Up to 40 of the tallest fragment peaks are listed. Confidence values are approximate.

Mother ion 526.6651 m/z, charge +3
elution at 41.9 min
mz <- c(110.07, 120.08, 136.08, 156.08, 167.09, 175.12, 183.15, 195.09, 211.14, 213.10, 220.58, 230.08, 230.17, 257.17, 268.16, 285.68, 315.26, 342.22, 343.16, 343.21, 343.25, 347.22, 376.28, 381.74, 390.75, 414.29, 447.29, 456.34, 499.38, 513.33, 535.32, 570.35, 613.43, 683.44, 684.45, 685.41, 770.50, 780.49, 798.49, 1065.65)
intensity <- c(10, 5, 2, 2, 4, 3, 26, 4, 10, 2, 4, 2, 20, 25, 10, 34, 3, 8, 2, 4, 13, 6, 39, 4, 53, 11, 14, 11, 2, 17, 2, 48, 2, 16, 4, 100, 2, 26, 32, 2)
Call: (tmt)-ILNDIPIGHK(tmt)
Reliability: almost certain
Could also be: none
Modified residues: a TMT 6/10/11-plex tag on the N-terminus and a TMT 6/10/11-plex tag on K10; Elemental formula: C67[13C]8H126N16[15N]2O18; Theoretical neutral mass: 1576.9707 Da; Error: +1.8 ppm; Explained intensity: 91%; Bond coverage: 8 of 9; Protein's organism: Oceanidesulfovibrio marinus; Observed mass: 1576.973 Da; Order taken from the database: N3-D4
Peak labels: 376.28 = y1 | 513.33 = y2 | 257.17 = y2^2 | 570.35 = y3 | 285.68 = y3^2 | 683.44 = y4 | 342.22 = y4^2 | 780.49 = y5 | 390.75 = y5^2 | 447.29 = y6^2 | 343.25 = b1 | 456.34 = b2 | 685.41 = b4 | 798.49 = b5 | 1065.65 = b8 | 315.26 = a1 | 770.50 = a5 | 167.09 = int GH-CO | 183.15 = int IP-CO | 195.09 = int GH | 211.14 = int IP | 230.08 = int ND | 268.16 = int PIG | 343.16 = int LND | 110.07 = H immonium | 230.17 = tag ion

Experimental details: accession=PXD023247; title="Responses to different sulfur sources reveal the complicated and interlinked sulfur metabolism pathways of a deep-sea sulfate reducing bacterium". Sample source (organism): Oceanidesulfovibrio marinus. Recorded for this sample: run type: fraction series; strain: CS1; material: cells. enzyme=trypsin. Note that the data were acquired on Q Exactive Plus with HCD fragmentation.